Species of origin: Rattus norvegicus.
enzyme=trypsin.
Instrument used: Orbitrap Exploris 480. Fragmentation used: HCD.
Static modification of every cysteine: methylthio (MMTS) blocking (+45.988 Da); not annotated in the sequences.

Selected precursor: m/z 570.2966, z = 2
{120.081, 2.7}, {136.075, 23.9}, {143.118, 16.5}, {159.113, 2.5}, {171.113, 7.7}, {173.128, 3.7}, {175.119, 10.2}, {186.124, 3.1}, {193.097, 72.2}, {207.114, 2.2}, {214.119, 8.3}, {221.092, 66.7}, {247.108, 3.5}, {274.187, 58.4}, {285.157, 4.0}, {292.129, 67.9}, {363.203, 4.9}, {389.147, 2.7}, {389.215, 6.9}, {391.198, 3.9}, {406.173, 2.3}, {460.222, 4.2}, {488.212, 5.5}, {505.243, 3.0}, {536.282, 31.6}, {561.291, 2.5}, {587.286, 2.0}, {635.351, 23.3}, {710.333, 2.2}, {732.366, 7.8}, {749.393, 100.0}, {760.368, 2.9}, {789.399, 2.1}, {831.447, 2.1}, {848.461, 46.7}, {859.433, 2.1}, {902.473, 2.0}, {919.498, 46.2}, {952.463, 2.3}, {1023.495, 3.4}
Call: GYAVNVFDVR [99%]
Chemical formula: C52H78N14O15 | Monoisotopic mass: 1138.5771 Da | Precursor mass error: +1.3 ppm | Matched intensity: 94% | Bond coverage: 8 of 9 | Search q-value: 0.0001 | Taxon: Rattus norvegicus | Precursor neutral mass: 1138.579 Da
Interpreted peaks:
m/z 749.393: y6
m/z 193.097: a2
m/z 292.129: b3
m/z 221.092: b2
m/z 274.187: y2
m/z 848.461: y7
m/z 919.498: y8
m/z 536.282: y4
m/z 136.075: imm Y
m/z 635.351: y5
m/z 143.118: int AV-CO
m/z 175.119: y1
m/z 214.119: int VN
m/z 732.366: y6-NH3
m/z 171.113: int AV
m/z 389.215: y3
m/z 488.212: b5-NH3
m/z 363.203: a4
m/z 285.157: int AVN
m/z 391.198: b4
m/z 186.124: int VN-CO
m/z 505.243: b5
m/z 120.081: imm F
m/z 561.291: prec-H2O++
m/z 587.286: b6-NH3
m/z 902.473: y8-NH3